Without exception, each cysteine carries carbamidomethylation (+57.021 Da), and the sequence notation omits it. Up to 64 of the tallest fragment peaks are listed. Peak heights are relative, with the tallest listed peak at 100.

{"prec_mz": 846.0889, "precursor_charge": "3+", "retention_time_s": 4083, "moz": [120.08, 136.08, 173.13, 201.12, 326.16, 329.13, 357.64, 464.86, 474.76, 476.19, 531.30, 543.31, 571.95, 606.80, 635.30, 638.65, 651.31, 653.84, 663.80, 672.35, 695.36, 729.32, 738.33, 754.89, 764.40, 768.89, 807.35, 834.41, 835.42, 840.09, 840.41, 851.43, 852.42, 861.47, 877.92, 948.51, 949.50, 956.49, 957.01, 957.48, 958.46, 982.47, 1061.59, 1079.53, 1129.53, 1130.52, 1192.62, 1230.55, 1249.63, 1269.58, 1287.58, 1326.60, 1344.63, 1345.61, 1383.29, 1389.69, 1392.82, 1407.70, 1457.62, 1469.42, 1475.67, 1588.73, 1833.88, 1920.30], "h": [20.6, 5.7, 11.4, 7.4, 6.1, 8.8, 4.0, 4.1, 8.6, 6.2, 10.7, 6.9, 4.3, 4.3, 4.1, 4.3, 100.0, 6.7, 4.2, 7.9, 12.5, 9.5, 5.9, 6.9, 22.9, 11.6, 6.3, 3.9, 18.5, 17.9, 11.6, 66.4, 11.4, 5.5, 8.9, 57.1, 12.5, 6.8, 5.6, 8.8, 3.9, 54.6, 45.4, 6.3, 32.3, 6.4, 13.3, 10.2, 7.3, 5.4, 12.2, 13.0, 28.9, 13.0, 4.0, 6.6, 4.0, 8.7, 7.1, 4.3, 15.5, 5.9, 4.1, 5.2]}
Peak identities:
120.08 immonium F
136.08 immonium Y
173.13 a2
201.12 b2
326.16 y5++
474.76 b8++
531.30 b9++
543.31 b5
606.80 y10-H2O++
635.30 y11-H2O++
651.31 y5
653.84 b12++
663.80 y12-H2O++
672.35 b6
695.36 b13-H2O++
729.32 y13-H2O++
738.33 y13++
764.40 y6
768.89 b14-H2O++
834.41 y7-NH3
835.42 b7
840.09 precursor-H2O+++
840.41 precursor-NH3+++
851.43 y7
877.92 b16-H2O++
948.51 b8
982.47 y8
1061.59 b9
1129.53 y9
1192.62 b10
1249.63 b11
1269.58 y11-H2O
1287.58 y11
1326.60 y12-H2O
1344.63 y12
1389.69 b13-H2O
1407.70 b13
1475.67 y13
1588.73 y14
Proposed peptide: TVDKVEYIIMGGTFMSLPESYR
P(correct): 99%
PTMs: none
Formula: C114H178N26O35S2
Calculated monoisotopic mass: 2535.2389 Da
Precursor error: +2.3 ppm
Explained intensity: 81%
Species: Schizosaccharomyces pombe
Specificity: one end was not made by the enzyme
Order taken from the database: T1-V2, D3-V5, P18-R22

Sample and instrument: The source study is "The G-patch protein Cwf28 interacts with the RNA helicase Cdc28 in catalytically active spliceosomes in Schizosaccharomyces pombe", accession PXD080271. Species of origin: Schizosaccharomyces pombe. Recorded for this sample: strain: h- cwf28-TAP::KanMX4; genotype: Cwf28 C-terminally TAP-tagged; material: tandem affinity purification eluate from cells; treatment: bait: Cwf28-TAP; medium: YE + 5S, 32 °C; extract: tandem affinity purification, tryptic digest. The digest was prepared with trypsin. The mass spectrometer used was LTQ Orbitrap Elite, with HCD as the fragmentation method.